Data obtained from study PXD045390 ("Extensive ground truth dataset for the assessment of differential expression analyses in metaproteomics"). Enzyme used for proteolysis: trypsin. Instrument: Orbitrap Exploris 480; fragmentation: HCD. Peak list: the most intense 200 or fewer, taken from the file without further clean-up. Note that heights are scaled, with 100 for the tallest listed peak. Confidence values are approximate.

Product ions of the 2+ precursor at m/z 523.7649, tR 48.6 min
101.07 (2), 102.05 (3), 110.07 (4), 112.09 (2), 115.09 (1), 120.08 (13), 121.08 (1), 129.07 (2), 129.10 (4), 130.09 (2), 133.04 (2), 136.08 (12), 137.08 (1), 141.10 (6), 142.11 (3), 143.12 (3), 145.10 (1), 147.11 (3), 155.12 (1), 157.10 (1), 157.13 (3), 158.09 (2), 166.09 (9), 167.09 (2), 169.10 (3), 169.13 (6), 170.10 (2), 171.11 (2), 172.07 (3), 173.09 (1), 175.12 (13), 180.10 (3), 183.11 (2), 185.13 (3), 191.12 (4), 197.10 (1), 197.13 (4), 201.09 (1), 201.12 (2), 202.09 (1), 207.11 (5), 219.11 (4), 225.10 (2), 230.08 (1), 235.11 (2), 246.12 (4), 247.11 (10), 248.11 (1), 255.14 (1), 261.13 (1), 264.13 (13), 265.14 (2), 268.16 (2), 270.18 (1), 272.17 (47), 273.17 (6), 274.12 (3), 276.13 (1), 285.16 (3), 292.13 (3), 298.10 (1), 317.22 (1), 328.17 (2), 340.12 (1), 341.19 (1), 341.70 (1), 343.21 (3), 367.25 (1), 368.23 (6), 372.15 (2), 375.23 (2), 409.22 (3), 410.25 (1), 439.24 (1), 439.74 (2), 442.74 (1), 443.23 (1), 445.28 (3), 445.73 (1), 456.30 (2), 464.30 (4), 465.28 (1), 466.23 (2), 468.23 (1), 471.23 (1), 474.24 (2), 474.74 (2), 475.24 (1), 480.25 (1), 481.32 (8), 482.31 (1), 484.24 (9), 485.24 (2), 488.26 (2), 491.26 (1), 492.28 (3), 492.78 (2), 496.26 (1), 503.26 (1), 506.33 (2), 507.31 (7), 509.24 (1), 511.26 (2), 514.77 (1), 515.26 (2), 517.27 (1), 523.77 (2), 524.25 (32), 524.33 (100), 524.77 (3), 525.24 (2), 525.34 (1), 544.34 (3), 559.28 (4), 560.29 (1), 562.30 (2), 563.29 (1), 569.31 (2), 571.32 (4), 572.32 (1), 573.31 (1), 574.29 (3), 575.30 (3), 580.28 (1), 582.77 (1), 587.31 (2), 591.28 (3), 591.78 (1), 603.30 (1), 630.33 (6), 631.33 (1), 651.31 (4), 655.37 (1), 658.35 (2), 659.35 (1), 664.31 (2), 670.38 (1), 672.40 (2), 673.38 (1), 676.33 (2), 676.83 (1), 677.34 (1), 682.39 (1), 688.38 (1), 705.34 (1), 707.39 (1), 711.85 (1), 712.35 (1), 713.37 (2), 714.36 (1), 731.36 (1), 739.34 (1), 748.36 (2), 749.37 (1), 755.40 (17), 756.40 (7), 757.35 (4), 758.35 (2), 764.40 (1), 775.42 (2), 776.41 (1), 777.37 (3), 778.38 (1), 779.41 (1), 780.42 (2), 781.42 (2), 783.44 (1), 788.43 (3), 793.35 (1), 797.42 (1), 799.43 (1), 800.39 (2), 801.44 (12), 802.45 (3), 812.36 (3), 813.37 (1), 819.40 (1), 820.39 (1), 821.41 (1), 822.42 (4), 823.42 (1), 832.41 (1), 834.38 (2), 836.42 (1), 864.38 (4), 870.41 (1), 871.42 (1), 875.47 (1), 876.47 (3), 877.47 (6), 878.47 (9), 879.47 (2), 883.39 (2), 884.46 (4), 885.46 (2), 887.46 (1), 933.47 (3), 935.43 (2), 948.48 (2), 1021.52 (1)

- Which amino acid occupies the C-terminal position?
  Arginine (R)

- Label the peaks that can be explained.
  a1 (101.07), Imm-R-NH3 (112.09), Imm-Y (136.08), Imm-Y isotope (137.08), y1-NH3 (158.09), y1 (175.12), y2-NH3 (255.14), a2 (264.13), a2 isotope (265.14), int PVA (268.16), y2 (272.17), y2 isotope (273.17), b2-H2O (274.12), b2 (292.13), b3-NH3 (372.15), b4-NH3 (471.23), int PVATD (484.24), int PVATD isotope (485.24), b5 (559.28), b5 isotope (560.29), y6 (658.35), y6 isotope (659.35), y7 (755.40), y7 isotope (756.40), b7-H2O (757.35), b7-H2O isotope (758.35)

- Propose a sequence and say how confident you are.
  1. QYPVATDPR: 0.99

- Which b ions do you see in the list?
  b2 and b5.